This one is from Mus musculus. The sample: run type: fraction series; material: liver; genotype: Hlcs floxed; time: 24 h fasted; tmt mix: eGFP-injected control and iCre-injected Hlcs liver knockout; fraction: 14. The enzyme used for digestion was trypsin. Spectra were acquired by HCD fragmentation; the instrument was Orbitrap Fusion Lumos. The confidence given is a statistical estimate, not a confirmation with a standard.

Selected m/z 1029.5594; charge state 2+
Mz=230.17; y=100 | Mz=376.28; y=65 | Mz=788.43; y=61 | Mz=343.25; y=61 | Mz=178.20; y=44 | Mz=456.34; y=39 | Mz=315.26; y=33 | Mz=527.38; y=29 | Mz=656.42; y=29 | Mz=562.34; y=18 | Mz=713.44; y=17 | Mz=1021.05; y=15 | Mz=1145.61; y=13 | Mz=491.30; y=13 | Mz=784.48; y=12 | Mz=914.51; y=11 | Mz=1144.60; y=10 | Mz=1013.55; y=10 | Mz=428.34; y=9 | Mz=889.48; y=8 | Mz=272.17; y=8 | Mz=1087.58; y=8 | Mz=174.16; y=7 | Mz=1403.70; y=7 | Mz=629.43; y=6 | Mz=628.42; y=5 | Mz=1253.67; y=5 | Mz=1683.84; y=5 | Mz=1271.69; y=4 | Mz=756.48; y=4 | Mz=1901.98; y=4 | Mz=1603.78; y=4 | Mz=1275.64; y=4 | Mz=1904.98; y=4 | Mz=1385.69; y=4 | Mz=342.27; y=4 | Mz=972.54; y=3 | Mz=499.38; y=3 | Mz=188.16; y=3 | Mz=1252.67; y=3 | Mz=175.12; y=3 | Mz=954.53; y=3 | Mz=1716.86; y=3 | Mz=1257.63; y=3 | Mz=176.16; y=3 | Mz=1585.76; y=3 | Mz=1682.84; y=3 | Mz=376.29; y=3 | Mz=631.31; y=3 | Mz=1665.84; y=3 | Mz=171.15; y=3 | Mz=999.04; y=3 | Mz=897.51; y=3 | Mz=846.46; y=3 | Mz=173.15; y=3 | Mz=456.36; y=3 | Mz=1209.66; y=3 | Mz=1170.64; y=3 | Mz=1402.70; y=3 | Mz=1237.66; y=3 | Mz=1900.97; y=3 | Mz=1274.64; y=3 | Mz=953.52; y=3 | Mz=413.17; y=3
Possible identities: none found
Neutral mass: 2057.104 Da